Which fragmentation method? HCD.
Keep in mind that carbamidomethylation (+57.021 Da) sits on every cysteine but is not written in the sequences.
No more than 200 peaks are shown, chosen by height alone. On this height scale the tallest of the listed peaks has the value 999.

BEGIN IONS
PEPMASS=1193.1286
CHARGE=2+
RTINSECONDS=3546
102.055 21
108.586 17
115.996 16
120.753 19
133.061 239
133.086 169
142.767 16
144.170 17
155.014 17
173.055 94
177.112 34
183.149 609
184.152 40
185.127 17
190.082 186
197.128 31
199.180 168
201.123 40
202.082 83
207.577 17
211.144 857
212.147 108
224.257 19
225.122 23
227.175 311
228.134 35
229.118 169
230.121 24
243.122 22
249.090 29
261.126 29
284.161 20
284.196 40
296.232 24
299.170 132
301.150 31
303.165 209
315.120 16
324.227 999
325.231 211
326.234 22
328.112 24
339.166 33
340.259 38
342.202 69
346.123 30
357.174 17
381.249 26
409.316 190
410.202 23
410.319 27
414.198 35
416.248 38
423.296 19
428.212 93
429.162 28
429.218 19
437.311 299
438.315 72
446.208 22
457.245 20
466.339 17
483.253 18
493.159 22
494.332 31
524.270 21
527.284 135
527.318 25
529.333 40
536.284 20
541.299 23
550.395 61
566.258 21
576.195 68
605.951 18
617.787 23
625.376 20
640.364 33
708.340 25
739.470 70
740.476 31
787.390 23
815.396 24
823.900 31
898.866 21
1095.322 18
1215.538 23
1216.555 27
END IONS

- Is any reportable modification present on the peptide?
  Yes. Reportable: oxidation on M7.

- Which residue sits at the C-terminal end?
  Residue: asparagine (N).

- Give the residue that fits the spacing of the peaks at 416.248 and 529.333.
  The observed gap, 113.085, agrees with the residue mass of leucine or isoleucine (L/I), 113.084.

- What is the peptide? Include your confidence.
  VELNALM[Oxidation]TDETISNVPILILGN [high]

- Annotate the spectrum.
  [(102.055, "E immonium"), (133.061, "y1"), (173.055, "y2-NH3"), (190.082, "y2"), (201.123, "a2"), (229.118, "b2"), (230.121, "b2 isotope"), (284.196, "int ILG"), (299.170, "int LNA"), (301.150, "int SNV"), (303.165, "y3"), (324.227, "int PIL"), (325.231, "int PIL isotope"), (326.234, "int PIL 2nd isotope"), (328.112, "int TDE-H2O"), (339.166, "int ELN-H2O"), (340.259, "int ILI"), (342.202, "b3"), (346.123, "int TDE"), (357.174, "int ELN"), (416.248, "y4"), (423.296, "int VPIL"), (428.212, "int ELNA"), (429.218, "int ELNA isotope"), (437.311, "int PILI"), (438.315, "int PILI isotope"), (446.208, "int NALM[Oxidation]"), (493.159, "int M[Oxidation]TDE"), (527.284, "b5"), (529.333, "y5"), (550.395, "int PILIL"), (640.364, "b6"), (739.470, "y7"), (740.476, "y7 isotope")]

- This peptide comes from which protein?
  Small COPII coat GTPase SAR1A (SAR1A, Q9NR31), residues 113 to 134.

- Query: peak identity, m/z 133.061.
  The peak at m/z 133.061 is y1: the last residue (N), charge 1+.